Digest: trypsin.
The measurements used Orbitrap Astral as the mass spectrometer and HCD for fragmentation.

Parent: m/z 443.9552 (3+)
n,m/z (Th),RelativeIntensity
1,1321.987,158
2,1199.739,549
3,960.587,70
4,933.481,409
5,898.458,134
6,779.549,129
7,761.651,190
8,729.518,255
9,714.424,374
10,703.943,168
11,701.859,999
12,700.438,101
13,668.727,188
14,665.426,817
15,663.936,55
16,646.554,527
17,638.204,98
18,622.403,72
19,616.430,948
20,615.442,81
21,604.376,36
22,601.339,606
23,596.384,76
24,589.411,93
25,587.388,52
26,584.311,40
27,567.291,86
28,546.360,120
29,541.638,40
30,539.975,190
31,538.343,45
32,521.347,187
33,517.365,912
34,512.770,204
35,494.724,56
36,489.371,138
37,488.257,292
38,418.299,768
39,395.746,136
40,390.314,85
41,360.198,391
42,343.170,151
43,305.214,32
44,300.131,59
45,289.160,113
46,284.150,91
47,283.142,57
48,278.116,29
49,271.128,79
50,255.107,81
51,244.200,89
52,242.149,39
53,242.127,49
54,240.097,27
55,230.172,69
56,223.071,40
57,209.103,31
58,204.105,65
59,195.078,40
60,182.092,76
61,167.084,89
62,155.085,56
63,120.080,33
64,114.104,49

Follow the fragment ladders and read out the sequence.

From precursor m/z 443.9552 and charge 3+, the neutral mass comes to 1328.844 Da.

Start at 19.018 (water plus a proton) and follow the y series from the C-terminus:
y2 289.160: +270.142 = perhaps N + R (order unknown)
y3 360.198: +71.038 = A
y4 488.257: +128.059 = Q
y5 601.339: +113.082 = L/I
y6 714.424: +113.085 = L/I
From: last y ion; to: whole peptide (MH+); difference: 615.43 = residues not identified by this step

Here is the b series, read from the N-terminus and starting from a proton (1.007):
b1 418.299: +417.292 = L/I with the terminal +304.21
b2 517.365: +99.066 = V
b3 616.430: +99.065 = V
b4 729.518: +113.088 = L/I

Partial sequence: [TMTpro]-LVVLLQA[gap 270.142]. Any L could be I.

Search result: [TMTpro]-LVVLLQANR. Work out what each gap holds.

Gap 270.142 -> NR (270.144)
Its calculated mass is 1328.846 Da, and the precursor gives 1328.844.

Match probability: 99%
Identified fragments: y(2) at 289.160; y(3) at 360.198; y(4) at 488.257; y(5) at 601.339; y(6) at 714.424; b(1) at 418.299; b(2) at 517.365; b(3) at 616.430; b(4) at 729.518; y(3)-NH3 at 343.170; y(5)-NH3 at 584.311; a(2) at 489.371; prec++ at 665.426; internal LQ at 242.149; tag ion at 305.214